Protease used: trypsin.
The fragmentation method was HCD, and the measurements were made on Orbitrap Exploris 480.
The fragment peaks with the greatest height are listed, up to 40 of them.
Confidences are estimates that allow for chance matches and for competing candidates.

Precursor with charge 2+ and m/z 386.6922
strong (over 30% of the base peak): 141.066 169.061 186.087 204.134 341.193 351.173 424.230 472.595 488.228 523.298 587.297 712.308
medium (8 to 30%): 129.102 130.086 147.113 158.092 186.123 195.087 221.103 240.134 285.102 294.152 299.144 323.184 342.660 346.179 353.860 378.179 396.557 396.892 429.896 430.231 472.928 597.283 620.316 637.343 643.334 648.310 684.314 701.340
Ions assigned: y1 +K = 147.113; y2 +G = 204.134; y3 +H = 341.193; y4 +M(ox) = 488.228; y5 +V = 587.297; y5²⁺ = 294.152; y6 +N = 701.340; y6²⁺ = 351.173; b2 +AN = 186.087; y1-H2O = 129.102; y1-NH3 = 130.086; y2-H2O = 186.123; y3-H2O = 323.184; y4-CH4SO = 424.230; y5-CH4SO = 523.298; y6-CH4SO = 637.343; y6-NH3 = 684.314; y6-NH3²⁺ = 342.660; b2-NH3 = 169.061; a2 = 158.092; prec-NH3²⁺ = 378.179; internal-HG = 195.087; internal-M(ox)H = 285.102
Best match: ANVM(ox)HGK
Confidence in the match: 99%
Alternatives: none close
Mods: oxidation on M4 | Chemical formula: C31H53N11O10S | Bond coverage: 6 of 6 | Peptide ends: one end was not made by the enzyme